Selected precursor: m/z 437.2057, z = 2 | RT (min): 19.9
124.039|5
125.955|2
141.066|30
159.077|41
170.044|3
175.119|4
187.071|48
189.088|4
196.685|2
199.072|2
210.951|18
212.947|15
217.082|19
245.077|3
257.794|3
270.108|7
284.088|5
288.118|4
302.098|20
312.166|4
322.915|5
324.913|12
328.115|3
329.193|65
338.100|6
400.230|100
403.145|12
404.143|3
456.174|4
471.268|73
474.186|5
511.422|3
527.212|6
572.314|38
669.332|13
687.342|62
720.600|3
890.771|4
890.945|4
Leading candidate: GEDTAAPGR - 99%
Modified residues: none
Molecular formula: C34H56N12O15
Mass error: -2.2 ppm
Cleavages seen: 6 of 8
Taxon: Homo sapiens
Neutral mass: 872.397 Da
Residues the ladder does not order: G1-E2, P7-G8
Ion assignments: {"a2": 159.077, "y1": 175.119, "b2": 187.071, "int(DT-CO)": 189.088, "int(DT-H2O)": 199.072, "int(DT)": 217.082, "int(ED)": 245.077, "int(DTA-H2O)": 270.108, "b3-H2O": 284.088, "int(DTA)": 288.118, "b3": 302.098, "y3-NH3": 312.166, "y3": 329.193, "y4": 400.230, "b4": 403.145, "b5-H2O": 456.174, "y5": 471.268, "b5": 474.186, "b6-H2O": 527.212, "y6": 572.314, "y7-H2O": 669.332, "y7": 687.342}

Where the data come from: Sample from Homo sapiens. Fragmented by HCD.